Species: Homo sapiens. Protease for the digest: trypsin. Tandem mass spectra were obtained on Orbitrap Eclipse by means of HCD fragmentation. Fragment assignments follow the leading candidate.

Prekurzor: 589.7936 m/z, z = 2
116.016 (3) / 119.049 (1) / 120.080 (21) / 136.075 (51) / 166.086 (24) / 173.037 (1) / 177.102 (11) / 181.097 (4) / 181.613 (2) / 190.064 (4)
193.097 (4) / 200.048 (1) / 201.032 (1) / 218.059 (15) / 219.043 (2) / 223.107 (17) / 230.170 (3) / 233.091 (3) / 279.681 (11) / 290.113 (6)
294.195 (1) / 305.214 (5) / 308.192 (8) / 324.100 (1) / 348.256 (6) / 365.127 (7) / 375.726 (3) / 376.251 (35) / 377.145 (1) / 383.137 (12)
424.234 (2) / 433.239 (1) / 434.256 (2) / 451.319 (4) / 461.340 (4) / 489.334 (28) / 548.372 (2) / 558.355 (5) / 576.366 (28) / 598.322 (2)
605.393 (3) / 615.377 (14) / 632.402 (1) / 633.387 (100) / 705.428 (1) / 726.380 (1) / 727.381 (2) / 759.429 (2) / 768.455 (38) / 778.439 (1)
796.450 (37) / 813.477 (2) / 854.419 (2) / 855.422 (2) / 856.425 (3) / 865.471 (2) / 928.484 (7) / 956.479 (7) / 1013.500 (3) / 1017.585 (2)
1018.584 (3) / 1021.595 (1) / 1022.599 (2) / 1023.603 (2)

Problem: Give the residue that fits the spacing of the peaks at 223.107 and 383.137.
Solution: Delta = 160.030; match: cysteine (C) with carbamidomethylation (residue mass 160.031).

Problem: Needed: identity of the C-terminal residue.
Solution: F = phenylalanine.

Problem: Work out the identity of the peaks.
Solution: 166.086 y1 | 223.107 y2 | 383.137 y3 | 376.251 b1 | 489.334 b2 | 576.366 b3 | 633.387 b4 | 796.450 b5 | 956.479 b6 | 1013.500 b7 | 365.127 y3-H2O | 558.355 b3-H2O | 615.377 b4-H2O | 778.439 b5-H2O | 348.256 a1 | 461.340 a2 | 548.372 a3 | 605.393 a4 | 768.455 a5 | 928.484 a6 | 190.064 internal C(cam)G-CO | 218.059 internal C(cam)G | 324.100 internal YC(cam) | 120.080 Imm-F | 136.075 Imm-Y | 305.214 tag ion

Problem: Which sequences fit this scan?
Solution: (tmtpro)-ALSGYC(cam)GF (high)

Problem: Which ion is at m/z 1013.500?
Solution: mz=1013.500; ion=b7; description=the first 7 residues (ALSGYCG), charge 1+